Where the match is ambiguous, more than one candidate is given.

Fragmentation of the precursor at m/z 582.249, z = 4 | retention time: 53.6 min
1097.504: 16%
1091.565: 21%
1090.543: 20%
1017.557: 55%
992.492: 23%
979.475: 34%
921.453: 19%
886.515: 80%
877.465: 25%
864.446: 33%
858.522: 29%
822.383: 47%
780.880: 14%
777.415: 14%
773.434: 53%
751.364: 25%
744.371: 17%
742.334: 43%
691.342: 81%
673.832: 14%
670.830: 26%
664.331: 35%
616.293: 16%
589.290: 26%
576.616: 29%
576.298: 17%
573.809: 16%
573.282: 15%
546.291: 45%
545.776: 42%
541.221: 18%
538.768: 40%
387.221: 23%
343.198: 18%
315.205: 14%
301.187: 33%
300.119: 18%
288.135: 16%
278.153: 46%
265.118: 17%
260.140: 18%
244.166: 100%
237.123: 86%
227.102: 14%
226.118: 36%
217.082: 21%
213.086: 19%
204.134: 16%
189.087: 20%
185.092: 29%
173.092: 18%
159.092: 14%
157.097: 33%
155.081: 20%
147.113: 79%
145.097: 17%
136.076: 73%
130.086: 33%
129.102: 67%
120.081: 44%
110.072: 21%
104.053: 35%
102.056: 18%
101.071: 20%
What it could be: {"TYSECEDGTYSPEISWHHGK": "90%"}
Modifications: none
Calculated monoisotopic mass: 2324.9644 Da
Intensity explained: 31%
Cleavages seen: 9 of 19
Neutral mass: 2324.967 Da
Order taken from the database: T1-Y2, S3-T9, P12-E13, W16-H18
Peak labels: y1 at 147.11, y2 at 204.13, y5 at 664.33, y6 at 751.36, y7 at 864.45, y9 at 1090.54, y9 2+ at 545.78, y10 2+ at 589.29, y11 2+ at 670.83, b2 at 265.12, y1-H2O at 129.10, y1-NH3 at 130.09, a2 at 237.12, imm(E) at 102.06, imm(H) at 110.07, imm(Y) at 136.08, imm(W) at 159.09
Probably mixed in: ATAVMPDGQFK [z=2] - b2 at 173.09, b4 at 343.20, y6 at 691.34, y7 at 822.38, y8 at 921.45, y9 at 992.49

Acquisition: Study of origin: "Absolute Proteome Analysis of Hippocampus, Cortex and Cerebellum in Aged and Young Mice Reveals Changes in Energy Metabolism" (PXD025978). The material is from Mus musculus. Sample conditions: strain: C57BL/10J; extract: SDS lysate, MED FASP LysC and trypsin digest. Proteins were digested with trypsin. Mass spectrometer Q Exactive HF, fragmentation HCD.